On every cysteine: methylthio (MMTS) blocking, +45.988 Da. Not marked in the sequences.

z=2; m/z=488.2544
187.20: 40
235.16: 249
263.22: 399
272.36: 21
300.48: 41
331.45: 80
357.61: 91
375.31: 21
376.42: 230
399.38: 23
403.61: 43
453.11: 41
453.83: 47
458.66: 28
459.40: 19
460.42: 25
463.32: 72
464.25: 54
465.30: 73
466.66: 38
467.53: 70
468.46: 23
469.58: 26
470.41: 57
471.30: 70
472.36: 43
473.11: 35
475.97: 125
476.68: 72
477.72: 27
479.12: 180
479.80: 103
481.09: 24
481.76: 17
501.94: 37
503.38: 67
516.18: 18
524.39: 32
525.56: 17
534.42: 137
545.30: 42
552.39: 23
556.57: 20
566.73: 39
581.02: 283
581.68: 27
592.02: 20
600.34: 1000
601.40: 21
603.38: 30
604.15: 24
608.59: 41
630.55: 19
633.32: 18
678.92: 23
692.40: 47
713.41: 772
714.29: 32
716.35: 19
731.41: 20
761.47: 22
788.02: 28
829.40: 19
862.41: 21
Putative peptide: CIIPNELK (confidence 90%)
Modified residues: only the fixed ones
Elemental formula: C42H74N10O12S2
Theoretical neutral mass: 974.4929 Da
Explained intensity: 57%
Protein: Myosin heavy chain, muscle (BEMITA_LOCUS1370, A0A9P0A0Z4)
Measured neutral mass: 974.494 Da
Residues whose order the peaks leave open: C1-I2, N5-E6
Fragment matches: 235.16 is a2 | 263.22 is b2 | 357.61 is y6²⁺ | 376.42 is b3 | 479.12 is precursor-H2O²⁺ | 503.38 is y4 | 600.34 is y5 | 601.40 is y5 isotope | 713.41 is y6 | 714.29 is y6 isotope | 716.35 is b6 | 829.40 is b7

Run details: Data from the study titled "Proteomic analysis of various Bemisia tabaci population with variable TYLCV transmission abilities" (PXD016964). The sample was obtained from Bemisia tabaci. Conditions of this sample: material: whole adult insects; medium: cotton seedlings. Proteins were subjected to digestion with trypsin. Data were collected on LTQ Orbitrap Velos. Fragment masses are of low resolution, good to about 0.5 m/z.